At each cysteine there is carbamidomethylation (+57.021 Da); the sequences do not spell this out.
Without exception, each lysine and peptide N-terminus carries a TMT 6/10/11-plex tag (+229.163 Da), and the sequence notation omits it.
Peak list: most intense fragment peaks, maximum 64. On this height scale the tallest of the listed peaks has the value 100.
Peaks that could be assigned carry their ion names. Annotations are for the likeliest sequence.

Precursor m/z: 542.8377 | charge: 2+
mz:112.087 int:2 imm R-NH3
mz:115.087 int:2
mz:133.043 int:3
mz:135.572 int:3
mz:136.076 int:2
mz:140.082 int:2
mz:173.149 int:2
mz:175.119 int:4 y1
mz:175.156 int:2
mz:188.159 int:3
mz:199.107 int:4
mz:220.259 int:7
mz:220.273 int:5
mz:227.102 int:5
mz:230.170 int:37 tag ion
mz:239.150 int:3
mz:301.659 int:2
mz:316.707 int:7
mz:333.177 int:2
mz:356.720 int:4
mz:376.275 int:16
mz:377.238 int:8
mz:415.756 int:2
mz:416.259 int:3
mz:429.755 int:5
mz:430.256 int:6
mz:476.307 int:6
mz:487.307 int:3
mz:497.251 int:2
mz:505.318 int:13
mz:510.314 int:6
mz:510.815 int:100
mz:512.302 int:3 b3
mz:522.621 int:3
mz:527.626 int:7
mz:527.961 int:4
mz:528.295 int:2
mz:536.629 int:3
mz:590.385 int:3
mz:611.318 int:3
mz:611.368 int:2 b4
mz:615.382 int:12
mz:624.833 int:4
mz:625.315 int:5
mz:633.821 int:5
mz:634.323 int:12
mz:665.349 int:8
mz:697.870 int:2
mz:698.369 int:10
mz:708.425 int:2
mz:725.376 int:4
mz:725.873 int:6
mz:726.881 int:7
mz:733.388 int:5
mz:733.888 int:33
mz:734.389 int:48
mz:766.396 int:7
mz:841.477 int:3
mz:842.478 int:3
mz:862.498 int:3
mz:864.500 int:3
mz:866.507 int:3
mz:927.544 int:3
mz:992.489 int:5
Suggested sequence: GPQVIVSR 0.90
Modifications: only the fixed ones
Elemental formula: C45[13C]4H86N13[15N]O13
Precursor error: +0.5 ppm
Share of listed intensity explained: 10%
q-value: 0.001
Protein match: Transcription termination/antitermination protein NusA (nusA, A0A6P1ZGN3)
Position in protein: 191-198
Taxon: Oceanidesulfovibrio marinus
Precursor neutral mass: 1083.661 Da
Order not fixed by the main ion series: G1-Q3, I5-S7

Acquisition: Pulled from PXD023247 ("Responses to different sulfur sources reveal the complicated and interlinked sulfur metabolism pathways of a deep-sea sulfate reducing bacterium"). Sampled organism(s): Oceanidesulfovibrio marinus. The sample: run type: fraction series; strain: CS1; material: cells. The digesting enzyme was trypsin. The measurements used Q Exactive Plus as the mass spectrometer and HCD for fragmentation.